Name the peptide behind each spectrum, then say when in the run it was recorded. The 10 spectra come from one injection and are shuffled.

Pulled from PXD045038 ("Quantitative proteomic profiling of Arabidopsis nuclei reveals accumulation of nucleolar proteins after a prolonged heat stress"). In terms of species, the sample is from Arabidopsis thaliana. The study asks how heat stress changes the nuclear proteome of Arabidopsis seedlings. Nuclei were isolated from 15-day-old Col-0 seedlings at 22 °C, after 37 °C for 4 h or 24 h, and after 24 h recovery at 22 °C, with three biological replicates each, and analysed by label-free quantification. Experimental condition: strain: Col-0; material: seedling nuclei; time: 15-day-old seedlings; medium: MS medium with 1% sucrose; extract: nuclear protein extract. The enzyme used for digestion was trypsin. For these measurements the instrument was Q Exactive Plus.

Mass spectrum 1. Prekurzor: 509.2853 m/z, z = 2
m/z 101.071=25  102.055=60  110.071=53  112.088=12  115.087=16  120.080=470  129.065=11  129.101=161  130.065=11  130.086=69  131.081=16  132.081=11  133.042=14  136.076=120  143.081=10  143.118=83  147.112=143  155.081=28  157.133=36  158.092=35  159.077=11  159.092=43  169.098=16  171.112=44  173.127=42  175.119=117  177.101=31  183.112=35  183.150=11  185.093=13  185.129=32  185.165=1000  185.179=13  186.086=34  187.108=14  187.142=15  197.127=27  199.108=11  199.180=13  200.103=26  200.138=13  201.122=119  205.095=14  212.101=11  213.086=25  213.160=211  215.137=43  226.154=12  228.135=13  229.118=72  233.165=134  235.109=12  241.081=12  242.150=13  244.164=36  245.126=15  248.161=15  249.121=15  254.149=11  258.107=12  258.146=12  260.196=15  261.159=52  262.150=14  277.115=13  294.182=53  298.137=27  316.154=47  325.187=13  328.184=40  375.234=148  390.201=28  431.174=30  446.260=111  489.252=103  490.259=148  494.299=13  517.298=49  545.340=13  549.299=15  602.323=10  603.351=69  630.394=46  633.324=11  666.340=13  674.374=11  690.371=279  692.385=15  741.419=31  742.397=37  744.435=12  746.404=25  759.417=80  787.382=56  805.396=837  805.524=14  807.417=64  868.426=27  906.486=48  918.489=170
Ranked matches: {"VLDSLDLSR": "99%"}
Ion assignments:
112.09,immonium R-NH3
158.09,y1-NH3
173.13,internal SL-CO
175.12,y1
183.11,internal SL-H2O
185.17,a2
201.12,internal SL
213.16,b2
229.12,internal LD
245.13,y2-NH3
262.15,y2
328.18,b3
375.23,y3
431.17,internal DSLD
490.26,y4
603.35,y5
690.37,y6
787.38,y7-H2O
805.40,y7
918.49,y8
Eluted at 29.0 min

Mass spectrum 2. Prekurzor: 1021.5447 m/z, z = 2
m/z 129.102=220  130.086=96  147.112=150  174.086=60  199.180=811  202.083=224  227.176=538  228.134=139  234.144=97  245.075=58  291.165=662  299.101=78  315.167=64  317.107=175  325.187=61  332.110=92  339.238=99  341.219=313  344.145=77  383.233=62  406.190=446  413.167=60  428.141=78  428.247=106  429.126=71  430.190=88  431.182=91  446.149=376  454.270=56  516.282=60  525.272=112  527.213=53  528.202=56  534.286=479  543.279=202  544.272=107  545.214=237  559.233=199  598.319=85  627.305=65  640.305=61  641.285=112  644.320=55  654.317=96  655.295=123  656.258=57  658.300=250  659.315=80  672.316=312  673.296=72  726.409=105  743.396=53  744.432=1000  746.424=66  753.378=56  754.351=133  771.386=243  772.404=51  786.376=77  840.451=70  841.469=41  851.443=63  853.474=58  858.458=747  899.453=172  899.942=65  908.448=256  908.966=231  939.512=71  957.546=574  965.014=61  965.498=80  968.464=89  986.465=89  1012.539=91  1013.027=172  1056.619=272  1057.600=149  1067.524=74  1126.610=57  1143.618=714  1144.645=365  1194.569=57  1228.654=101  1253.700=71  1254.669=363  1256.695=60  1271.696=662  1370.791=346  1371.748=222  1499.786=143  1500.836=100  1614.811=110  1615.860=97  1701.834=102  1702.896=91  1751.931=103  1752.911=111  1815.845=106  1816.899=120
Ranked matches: {"IINSDEVQSVVNPIKDGSK": "99%"}
Ion assignments:
129.10,y1-H2O
130.09,y1-NH3
147.11,y1
174.09,internal NS-CO
199.18,a2
202.08,internal NS
227.18,b2
228.13,internal IN
234.14,y2
245.08,internal DE
291.17,y3
315.17,internal INS
317.11,internal NSD
325.19,internal NPI
332.11,internal SDE
339.24,internal PIK
341.22,b3
344.15,internal DEV
406.19,y4
428.25,b4
430.19,internal INSD
446.15,internal NSDE
516.28,y5-H2O
525.27,b5-H2O
534.29,y5
543.28,b5
598.32,internal PIKDGS
644.32,a6
654.32,b6-H2O
655.30,b6-NH3
672.32,b6
726.41,y7-H2O
743.40,a7
744.43,y7
753.38,b7-H2O
754.35,b7-NH3
771.39,b7
840.45,y8-H2O
851.44,y16²⁺
858.46,y8
899.45,b8
899.94,y17-NH3²⁺
908.45,y17²⁺
939.51,y9-H2O
957.55,y9
965.01,y18²⁺
968.46,b9-H2O
986.47,b9
1012.54,parent-H2O²⁺
1013.03,parent-NH3²⁺
1056.62,y10
1067.52,b10-H2O
1126.61,y11-NH3
1143.62,y11
1253.70,y12-H2O
1254.67,y12-NH3
1271.70,y12
1370.79,y13
1499.79,y14
1614.81,y15
1701.83,y16
1751.93,b16
Eluted at 32.1 min

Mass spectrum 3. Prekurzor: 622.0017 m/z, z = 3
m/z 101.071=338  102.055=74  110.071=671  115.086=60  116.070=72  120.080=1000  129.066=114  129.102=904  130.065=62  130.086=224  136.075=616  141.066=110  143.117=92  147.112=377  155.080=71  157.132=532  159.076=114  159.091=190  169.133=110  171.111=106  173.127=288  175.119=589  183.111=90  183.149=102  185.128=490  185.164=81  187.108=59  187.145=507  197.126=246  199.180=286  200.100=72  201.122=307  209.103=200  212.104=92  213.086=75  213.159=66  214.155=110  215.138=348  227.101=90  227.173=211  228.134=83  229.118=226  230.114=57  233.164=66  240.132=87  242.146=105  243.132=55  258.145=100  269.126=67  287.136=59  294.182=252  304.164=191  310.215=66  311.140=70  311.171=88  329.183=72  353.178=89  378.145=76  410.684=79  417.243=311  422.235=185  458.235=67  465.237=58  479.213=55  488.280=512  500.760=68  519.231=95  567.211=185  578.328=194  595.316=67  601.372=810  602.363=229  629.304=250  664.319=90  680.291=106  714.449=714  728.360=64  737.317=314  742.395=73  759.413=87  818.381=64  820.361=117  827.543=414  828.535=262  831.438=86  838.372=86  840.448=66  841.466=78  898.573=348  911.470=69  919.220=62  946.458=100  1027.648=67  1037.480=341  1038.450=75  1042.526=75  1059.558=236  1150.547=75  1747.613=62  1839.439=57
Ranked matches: {"AHGEGDLGTQALLLALER": "99%"}
Ion assignments:
101.07,immonium Q
102.06,immonium E
110.07,immonium H
175.12,y1
209.10,b2
287.14,y2-NH3
304.16,y2
410.68,b9-H2O²⁺
417.24,y3
488.28,y4
519.23,b11²⁺
567.21,b6
601.37,y5
680.29,b7
714.45,y6
737.32,b8
820.36,b9-H2O
827.54,y7
838.37,b9
898.57,y8
1037.48,b11
1150.55,b12
Eluted at 51.9 min

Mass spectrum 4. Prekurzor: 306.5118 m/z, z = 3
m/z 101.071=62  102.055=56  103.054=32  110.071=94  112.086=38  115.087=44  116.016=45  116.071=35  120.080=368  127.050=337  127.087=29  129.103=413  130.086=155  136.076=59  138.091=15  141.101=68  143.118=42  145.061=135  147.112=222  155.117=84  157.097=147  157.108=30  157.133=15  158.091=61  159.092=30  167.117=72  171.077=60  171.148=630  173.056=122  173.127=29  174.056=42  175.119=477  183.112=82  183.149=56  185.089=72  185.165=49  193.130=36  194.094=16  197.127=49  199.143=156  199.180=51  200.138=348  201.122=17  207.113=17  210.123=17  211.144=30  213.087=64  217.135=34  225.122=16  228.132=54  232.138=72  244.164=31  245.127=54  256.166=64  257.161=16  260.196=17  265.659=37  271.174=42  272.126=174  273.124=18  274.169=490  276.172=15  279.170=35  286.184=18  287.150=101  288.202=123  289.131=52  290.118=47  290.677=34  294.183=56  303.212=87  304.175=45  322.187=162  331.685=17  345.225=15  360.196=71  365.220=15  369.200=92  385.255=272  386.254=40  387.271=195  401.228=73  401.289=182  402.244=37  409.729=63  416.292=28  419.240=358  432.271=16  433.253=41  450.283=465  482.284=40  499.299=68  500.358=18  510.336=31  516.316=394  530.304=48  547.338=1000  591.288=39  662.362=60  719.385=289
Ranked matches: {"VVGDPFRK": "99%"}
Ion assignments:
112.09,immonium R-NH3
120.08,immonium F
129.10,y1-H2O
130.09,y1-NH3
147.11,y1
171.15,a2
199.14,b2
217.14,y3-NH3²⁺
256.17,b3
265.66,y4-NH3²⁺
272.13,internal VGD
274.17,y4²⁺
286.18,y2-NH3
303.21,y2
331.69,y5²⁺
360.20,y6²⁺
401.23,internal PFR
409.73,y7²⁺
432.27,y3-H2O
433.25,y3-NH3
450.28,y3
530.30,y4-NH3
547.34,y4
662.36,y5
719.39,y6
Eluted at 15.8 min

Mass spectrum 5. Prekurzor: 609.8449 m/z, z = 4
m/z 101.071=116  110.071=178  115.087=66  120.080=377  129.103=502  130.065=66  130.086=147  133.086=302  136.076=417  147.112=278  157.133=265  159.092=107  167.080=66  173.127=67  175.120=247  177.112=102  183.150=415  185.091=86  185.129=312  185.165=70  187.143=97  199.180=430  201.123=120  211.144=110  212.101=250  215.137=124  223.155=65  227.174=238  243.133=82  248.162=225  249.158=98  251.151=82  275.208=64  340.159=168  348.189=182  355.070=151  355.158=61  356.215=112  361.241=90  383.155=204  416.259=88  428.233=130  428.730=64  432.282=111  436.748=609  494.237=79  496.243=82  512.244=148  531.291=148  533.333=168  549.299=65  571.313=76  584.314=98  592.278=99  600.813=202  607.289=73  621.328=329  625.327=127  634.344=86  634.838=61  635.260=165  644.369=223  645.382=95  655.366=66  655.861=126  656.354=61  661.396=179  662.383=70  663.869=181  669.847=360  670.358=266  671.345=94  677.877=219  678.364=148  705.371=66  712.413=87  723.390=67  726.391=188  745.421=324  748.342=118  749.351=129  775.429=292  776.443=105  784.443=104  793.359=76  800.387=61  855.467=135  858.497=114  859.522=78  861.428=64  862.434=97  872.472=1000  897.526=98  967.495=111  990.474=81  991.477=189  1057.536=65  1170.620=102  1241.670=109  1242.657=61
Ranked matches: {"IAYVHSLKEEAIPIPNQTAITK": "99%"}
Ion assignments:
101.07,immonium Q
110.07,immonium H
129.10,y1-H2O
130.09,y1-NH3
136.08,immonium Y
147.11,y1
157.13,a2
185.13,b2
248.16,y2
340.16,internal PNQ
348.19,b3
361.24,y3
428.23,y8-NH3²⁺
432.28,y4
436.75,y8²⁺
512.24,internal PNQTA
533.33,y5
584.31,b5
621.33,b11²⁺
625.33,internal PNQTAI
644.37,y6-NH3
661.40,y6
671.35,b6
677.88,b12²⁺
726.39,b13²⁺
775.43,y7
784.44,b7
855.47,y8-NH3
872.47,y8
1170.62,b10
1241.67,b11
Eluted at 36.1 min

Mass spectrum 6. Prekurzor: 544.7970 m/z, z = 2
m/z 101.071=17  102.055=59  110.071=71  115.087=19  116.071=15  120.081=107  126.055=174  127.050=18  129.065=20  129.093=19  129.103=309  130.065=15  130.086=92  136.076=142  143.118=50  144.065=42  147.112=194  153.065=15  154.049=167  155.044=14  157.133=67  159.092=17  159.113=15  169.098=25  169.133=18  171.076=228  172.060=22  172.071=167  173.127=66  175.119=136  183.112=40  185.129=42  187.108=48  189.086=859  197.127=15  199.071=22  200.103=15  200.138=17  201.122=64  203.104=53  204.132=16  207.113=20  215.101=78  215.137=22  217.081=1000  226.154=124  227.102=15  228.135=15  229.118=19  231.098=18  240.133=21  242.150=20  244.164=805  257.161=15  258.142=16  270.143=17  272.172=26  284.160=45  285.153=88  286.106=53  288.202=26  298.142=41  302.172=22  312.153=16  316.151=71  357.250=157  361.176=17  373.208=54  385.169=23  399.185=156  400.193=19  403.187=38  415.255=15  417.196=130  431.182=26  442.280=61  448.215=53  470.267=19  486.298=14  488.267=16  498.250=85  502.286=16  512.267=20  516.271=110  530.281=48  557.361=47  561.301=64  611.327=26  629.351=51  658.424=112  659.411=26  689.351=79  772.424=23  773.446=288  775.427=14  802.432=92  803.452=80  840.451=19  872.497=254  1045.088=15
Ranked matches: {"SEVDTSIIPK": "99%"}
Ion assignments:
102.06,immonium E
129.10,y1-H2O
130.09,y1-NH3
147.11,y1
173.13,internal SI-CO
183.11,internal SI-H2O
187.11,internal VD-CO
189.09,a2
199.07,b2-H2O
201.12,internal SI
215.10,internal VD
217.08,b2
226.15,y2-H2O
229.12,internal EV
244.16,y2
284.16,internal TSI-H2O
298.14,b3-H2O
302.17,internal TSI
316.15,b3
357.25,y3
415.26,internal TSII
417.20,internal DTSI
431.18,b4
557.36,y5
658.42,y6
773.45,y7
872.50,y8
Eluted at 26.4 min

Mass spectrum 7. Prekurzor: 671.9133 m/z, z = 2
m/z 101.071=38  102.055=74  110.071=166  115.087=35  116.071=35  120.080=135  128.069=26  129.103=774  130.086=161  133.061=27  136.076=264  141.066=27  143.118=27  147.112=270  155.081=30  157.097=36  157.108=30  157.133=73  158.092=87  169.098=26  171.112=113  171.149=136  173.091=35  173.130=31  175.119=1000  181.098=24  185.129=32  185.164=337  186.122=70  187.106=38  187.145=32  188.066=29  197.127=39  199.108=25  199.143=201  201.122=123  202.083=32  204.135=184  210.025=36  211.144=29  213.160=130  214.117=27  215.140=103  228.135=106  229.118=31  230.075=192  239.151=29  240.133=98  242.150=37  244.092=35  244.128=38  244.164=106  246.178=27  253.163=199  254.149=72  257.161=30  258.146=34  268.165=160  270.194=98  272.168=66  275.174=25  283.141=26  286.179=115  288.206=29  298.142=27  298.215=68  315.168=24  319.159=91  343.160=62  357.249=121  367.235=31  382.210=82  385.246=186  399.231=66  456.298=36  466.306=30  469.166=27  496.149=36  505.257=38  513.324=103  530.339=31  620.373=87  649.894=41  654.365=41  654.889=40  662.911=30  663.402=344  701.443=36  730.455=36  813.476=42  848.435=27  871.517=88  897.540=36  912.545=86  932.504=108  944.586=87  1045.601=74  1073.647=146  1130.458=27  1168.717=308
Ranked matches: {"IRELTSLVQKR": "99%"}
Ion assignments:
101.07,immonium Q
102.06,immonium E
157.11,y1-H2O
158.09,y1-NH3
175.12,y1
253.16,b2-NH3
270.19,b2
382.21,b3-NH3
399.23,b3
513.32,y4-NH3
530.34,y4
662.91,parent-H2O²⁺
663.40,parent-NH3²⁺
730.46,y6
813.48,b7
912.55,b8
944.59,y8
1073.65,y9
1168.72,b10
Eluted at 20.0 min

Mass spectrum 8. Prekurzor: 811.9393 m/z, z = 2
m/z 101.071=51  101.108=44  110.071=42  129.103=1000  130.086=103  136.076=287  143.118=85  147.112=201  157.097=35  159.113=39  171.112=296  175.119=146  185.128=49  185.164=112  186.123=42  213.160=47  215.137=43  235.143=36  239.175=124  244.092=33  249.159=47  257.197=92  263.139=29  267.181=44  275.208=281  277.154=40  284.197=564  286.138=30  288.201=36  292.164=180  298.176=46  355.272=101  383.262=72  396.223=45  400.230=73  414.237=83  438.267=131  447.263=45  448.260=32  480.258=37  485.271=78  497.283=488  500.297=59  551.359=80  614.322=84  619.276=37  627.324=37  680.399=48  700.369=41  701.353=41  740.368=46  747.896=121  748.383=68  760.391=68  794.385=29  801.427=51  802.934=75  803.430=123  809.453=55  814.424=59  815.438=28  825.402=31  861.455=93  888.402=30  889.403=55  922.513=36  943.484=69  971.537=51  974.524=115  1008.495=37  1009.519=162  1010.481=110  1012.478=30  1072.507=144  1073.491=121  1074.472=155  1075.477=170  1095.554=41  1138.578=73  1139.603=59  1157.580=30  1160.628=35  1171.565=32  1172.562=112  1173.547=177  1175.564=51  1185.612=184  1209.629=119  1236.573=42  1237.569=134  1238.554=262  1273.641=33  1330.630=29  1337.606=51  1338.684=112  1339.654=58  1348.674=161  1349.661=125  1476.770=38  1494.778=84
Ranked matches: {"KGVEAESIEELYKK": "99%"}
Ion assignments:
101.11,a1
129.10,y1-H2O
130.09,y1-NH3
136.08,immonium Y
147.11,y1
186.12,b2
257.20,a3
267.18,b3-H2O
275.21,y2
286.14,internal GVE
396.22,b4-H2O
414.24,b4
438.27,y3
485.27,b5
551.36,y4
614.32,b6
680.40,y5
701.35,b7
747.90,y13²⁺
802.93,parent-H2O²⁺
803.43,parent-NH3²⁺
809.45,y6
814.42,b8
922.51,y7
943.48,b9
1072.51,b10
1138.58,y9
1185.61,b11
1209.63,y10
1330.63,b12-H2O
1338.68,y11
1348.67,b12
1476.77,b13
1494.78,y13
Eluted at 23.6 min

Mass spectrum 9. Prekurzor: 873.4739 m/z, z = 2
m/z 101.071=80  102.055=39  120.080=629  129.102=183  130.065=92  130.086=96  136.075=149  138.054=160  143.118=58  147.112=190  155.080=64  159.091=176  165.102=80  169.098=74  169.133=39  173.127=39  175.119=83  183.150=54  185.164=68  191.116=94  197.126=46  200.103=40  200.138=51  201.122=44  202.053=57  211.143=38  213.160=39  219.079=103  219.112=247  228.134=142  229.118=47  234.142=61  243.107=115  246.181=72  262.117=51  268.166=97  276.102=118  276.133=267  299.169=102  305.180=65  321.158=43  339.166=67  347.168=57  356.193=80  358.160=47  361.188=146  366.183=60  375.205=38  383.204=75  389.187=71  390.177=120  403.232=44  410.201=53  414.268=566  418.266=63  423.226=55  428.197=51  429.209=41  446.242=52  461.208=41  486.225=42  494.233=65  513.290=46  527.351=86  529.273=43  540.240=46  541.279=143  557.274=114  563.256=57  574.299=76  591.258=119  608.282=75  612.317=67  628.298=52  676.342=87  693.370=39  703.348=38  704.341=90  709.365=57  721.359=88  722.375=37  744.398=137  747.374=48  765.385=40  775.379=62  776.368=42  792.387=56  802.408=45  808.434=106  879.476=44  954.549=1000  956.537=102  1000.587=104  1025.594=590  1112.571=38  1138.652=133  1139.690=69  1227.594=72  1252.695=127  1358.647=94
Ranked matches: {"FAFQNLAPLGC[Carbamidomethyl]LPAVK": "99%"}
Ion assignments:
101.07,immonium Q
120.08,immonium F
129.10,y1-H2O
130.09,y1-NH3
147.11,y1
169.10,internal AP
191.12,a2
200.14,internal NL-CO
211.14,internal PL
219.11,b2
228.13,internal NL
243.11,internal QN
246.18,y2
268.17,internal PLG
276.13,internal FQ
299.17,internal NLA
347.17,internal AFQ
356.19,internal QNL
366.18,b3
390.18,internal FQN
414.27,y4
461.21,internal AFQN
494.23,b4
513.29,y10²⁺
527.35,y5
541.28,internal PLGC[Carbamidomethyl]L
591.26,b5-NH3
608.28,b5
693.37,a6
703.35,b6-H2O
704.34,b6-NH3
721.36,b6
744.40,y7
775.38,b7-NH3
792.39,b7
954.55,y9
1025.59,y10
1138.65,y11
1252.70,y12
Eluted at 59.6 min

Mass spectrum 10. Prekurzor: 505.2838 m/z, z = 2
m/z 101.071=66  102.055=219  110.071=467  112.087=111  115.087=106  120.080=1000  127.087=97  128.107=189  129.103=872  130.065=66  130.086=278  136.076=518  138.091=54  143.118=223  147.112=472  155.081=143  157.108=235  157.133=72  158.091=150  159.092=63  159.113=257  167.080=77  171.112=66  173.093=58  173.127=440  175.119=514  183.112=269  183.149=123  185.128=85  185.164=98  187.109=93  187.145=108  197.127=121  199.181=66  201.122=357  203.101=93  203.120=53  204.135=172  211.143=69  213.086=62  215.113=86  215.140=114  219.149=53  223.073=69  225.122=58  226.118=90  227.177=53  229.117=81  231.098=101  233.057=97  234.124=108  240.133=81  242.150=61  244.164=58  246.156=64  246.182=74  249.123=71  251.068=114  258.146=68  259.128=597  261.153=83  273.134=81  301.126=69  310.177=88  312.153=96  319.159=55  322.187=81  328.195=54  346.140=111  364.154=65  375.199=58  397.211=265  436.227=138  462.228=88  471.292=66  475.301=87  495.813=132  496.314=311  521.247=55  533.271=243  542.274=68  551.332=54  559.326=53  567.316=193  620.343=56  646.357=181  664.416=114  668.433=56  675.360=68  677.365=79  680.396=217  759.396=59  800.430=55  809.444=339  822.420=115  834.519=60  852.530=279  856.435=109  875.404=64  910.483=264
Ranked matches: {"VTELAVSYK": "99%"}
Ion assignments:
102.06,immonium E
129.10,y1-H2O
130.09,y1-NH3
136.08,immonium Y
147.11,y1
173.13,a2
183.11,b2-H2O
201.12,b2
240.13,y4-NH3²⁺
258.15,internal AVS
310.18,y2
312.15,b3-H2O
397.21,y3
567.32,y5
680.40,y6
809.44,y7
910.48,y8
Apparently also in the isolation window: RPSPLILGR/2 at m/z 504.82, with y1 175.12, b5 551.33, b6 664.42, b8 834.52, y8 852.53
Eluted at 21.7 min